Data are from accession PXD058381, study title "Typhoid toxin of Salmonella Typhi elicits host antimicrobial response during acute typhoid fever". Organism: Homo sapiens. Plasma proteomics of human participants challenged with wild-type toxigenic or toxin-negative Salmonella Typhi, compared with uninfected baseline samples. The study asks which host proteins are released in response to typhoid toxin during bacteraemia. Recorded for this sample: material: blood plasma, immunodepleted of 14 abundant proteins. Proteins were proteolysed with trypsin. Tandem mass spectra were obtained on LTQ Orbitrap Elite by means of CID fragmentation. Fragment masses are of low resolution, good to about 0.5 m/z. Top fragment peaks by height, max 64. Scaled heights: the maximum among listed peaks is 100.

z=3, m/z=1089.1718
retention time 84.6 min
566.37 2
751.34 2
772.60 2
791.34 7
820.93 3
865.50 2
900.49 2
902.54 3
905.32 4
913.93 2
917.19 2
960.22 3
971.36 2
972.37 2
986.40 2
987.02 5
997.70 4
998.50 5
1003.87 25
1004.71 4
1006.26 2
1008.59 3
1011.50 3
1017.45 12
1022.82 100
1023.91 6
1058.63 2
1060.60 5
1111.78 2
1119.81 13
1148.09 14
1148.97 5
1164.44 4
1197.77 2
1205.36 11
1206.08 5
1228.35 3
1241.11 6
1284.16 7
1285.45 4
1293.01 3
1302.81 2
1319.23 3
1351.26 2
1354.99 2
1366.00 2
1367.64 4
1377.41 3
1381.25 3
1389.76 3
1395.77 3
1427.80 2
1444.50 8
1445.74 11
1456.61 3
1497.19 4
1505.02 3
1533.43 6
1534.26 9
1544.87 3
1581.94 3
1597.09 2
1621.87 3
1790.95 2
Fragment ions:
m/z 791.34: y_13^2+
m/z 971.36: b_10
m/z 1003.87: y_27^3+
m/z 1022.82: y_28^3+
m/z 1119.81: y_19^2+
m/z 1148.09: y_20^2+
m/z 1164.44: b_13-H2O
m/z 1205.36: y_21^2+
m/z 1284.16: y_23^2+
m/z 1444.50: y_12
m/z 1445.74: b_27^2+
m/z 1533.43: y_28^2+
Possible peptides: {"SLGPN[Ammonia-loss]SC[Carbamidomethyl]SANGPGLYLIHGPNLYC[Carbamidomethyl]YSDVEK": "long shot"}
Observed mass: 3264.494 Da